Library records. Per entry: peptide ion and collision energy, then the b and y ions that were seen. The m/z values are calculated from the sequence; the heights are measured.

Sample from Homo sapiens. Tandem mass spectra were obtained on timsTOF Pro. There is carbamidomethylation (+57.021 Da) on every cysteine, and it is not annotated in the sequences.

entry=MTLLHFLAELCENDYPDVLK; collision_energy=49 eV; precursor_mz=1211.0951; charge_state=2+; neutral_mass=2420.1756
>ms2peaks
    571.34  656 y5
    596.32  420 b5
    743.39  522 b6
    849.44  999 y7
    856.47  420 b7
    927.51  70 b8
    1092.52  420 y9

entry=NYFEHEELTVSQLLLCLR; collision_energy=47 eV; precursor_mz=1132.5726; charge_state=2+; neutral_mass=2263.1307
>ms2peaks
    278.11  653 b2
    448.23  401 y3
    554.22  71 b4
    674.40  393 y5
    787.49  653 y6
    820.33  590 b6
    949.37  370 b7
    1002.58  401 y8
    1101.64  252 y9
    1202.69  999 y10
    1315.78  527 y11

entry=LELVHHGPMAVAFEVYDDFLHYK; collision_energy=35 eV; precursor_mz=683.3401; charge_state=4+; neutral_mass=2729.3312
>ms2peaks
    243.13  276 b2
    310.18  216 y2
    356.22  92 b3
    393.72  197 b7^2+
    411.71  227 y6^2+
    442.24  197 b8^2+
    447.24  683 y3
    455.29  222 b4
    469.22  111 y7^2+
    507.76  393 b9^2+
    543.28  633 b10^2+
    550.76  135 y8^2+
    560.32  387 y4
    592.35  114 b5
    592.82  730 b11^2+
    600.29  207 y9^2+
    628.33  999 b12^2+
    701.87  584 b13^2+
    707.39  492 y5
    729.40  482 b6
    738.35  164 y11^2+
    766.39  564 b14^2+
    773.86  321 y12^2+
    786.43  329 b7
    815.92  320 b15^2+
    822.41  355 y6
    823.40  91 y13^2+
    858.92  125 y14^2+
    924.44  130 y15^2+
    937.44  587 y7
    954.97  141 b17^2+
    1001.47  125 y17^2+
    1012.48  147 b18^2+
    1014.52  196 b9
    1070.00  67 y18^2+
    1085.56  301 b10
    1100.50  586 y8
    1142.56  190 b20^2+
    1184.62  94 b11
    1199.57  280 y9
    1255.66  94 b12
    1328.62  77 y10
    1402.73  38 b13
    1475.68  117 y11
    1546.72  69 y12

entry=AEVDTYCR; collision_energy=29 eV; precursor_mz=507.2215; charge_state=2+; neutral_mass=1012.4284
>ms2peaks
    335.15  182 y2
    498.21  660 y3
    599.26  384 y4
    714.29  999 y5
    813.36  225 y6
    942.40  218 y7

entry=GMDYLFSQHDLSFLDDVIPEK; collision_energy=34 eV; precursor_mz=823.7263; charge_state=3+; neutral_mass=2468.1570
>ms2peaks
    304.10  999 b3
    373.21  530 y3
    464.75  810 y8^2+
    467.16  818 b4
    486.29  818 y4
    538.29  590 y9^2+
    540.23  83 b9^2+
    580.24  424 b5
    597.75  863 b10^2+
    654.29  613 b11^2+
    700.39  696 y6
    727.31  900 b6
    764.39  620 y13^2+
    771.34  76 b13^2+
    815.41  538 y7
    871.93  636 y15^2+
    928.50  741 y8
    945.47  870 y16^2+
    1002.01  704 y17^2+
    1141.05  409 y19^2+
    1194.49  507 b10
    1275.68  431 y11

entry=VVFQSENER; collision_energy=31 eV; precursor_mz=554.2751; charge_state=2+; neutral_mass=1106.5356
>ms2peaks
    418.20  518 y3
    474.27  714 b4
    547.25  661 y4
    561.30  999 b5
    634.28  999 y5
    690.35  436 b6
    762.34  924 y6
    909.41  721 y7
    1008.47  526 y8

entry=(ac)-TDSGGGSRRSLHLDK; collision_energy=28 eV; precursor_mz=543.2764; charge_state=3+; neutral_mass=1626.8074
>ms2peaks
    262.14  999 y2
    313.19  433 y5^2+
    375.22  392 y3
    460.17  177 b5
    584.83  644 y10^2+
    625.37  447 y5
    627.30  385 b12^2+
    741.36  409 b14^2+
    760.32  413 b8
    1003.46  225 b10
    1168.65  266 y10

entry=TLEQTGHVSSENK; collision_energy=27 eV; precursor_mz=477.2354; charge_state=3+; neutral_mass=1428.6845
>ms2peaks
    477.24  999 b9^2+
    564.26  593 y5
    608.28  330 y11^2+
    630.31  443 b6
    663.33  300 y6
    664.83  383 y12^2+
    767.37  338 b7
    857.41  556 y8
    958.46  736 y9
    1086.52  481 y10

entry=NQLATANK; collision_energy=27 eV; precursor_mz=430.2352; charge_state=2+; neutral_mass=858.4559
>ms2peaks
    243.11  741 b2
    261.16  470 y2
    332.19  820 y3
    356.19  999 b3
    427.23  437 b4
    433.24  939 y4
    504.28  503 y5
    617.36  688 y6

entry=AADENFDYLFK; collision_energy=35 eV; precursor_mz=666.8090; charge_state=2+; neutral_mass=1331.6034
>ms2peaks
    294.18  788 y2
    501.19  715 b5
    570.33  861 y4
    832.42  999 y6
    946.47  806 y7

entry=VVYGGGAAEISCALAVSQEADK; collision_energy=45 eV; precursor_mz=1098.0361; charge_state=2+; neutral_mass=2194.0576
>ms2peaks
    333.18  479 y3
    419.23  472 b4
    462.22  459 y4
    533.27  945 b6
    590.28  817 y5
    604.31  999 b7
    675.35  479 b8
    677.31  533 y6
    776.38  344 y7
    804.39  486 b9
    847.42  472 y8
    917.47  682 b10
    960.50  614 y9
    1004.50  128 b11
    1031.54  331 y10
    1164.54  560 b12
    1191.57  317 y11
    1235.57  871 b13
    1278.60  310 y12
    1391.68  304 y13
    1518.76  135 b16
    1520.73  709 y14